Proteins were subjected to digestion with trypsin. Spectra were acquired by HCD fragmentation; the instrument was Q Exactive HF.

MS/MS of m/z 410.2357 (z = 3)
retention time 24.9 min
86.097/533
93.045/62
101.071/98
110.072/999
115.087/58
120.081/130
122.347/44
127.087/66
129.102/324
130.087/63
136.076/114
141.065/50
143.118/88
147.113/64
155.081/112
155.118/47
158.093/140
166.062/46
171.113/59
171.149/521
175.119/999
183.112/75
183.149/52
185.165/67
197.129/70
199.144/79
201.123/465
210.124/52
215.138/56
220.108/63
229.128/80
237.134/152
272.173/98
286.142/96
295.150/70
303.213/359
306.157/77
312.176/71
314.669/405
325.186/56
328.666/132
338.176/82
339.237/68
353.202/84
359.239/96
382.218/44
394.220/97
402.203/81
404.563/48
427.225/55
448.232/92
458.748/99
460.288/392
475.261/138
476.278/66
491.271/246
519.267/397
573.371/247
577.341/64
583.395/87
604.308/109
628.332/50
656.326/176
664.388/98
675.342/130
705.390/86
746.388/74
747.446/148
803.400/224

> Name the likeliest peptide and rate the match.
1) RYQAHLTIAR (confidence 99%)

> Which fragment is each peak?
- immonium H, 110.072
- y1, 175.119
- immonium L/I, 86.097
- b4, 519.267
- y4, 460.288
- y5, 573.371
- a4, 491.271
- b5, 656.326
- y1-NH3, 158.093
- b5++, 328.666
- immonium Y, 136.076
- immonium Q, 101.071
- y3, 359.239
- b3, 448.232
- y2-NH3, 229.128
- internal LT-H2O, 197.129
- internal LT, 215.138
- a5, 628.332
- p-NH3+++, 404.563
Likely interfering peptide: VVDLGAAEGDKR/3 at m/z 410.56, with b2 199.144, y2 303.213, y4 475.261, y5 604.308, y6 675.342, y8 803.400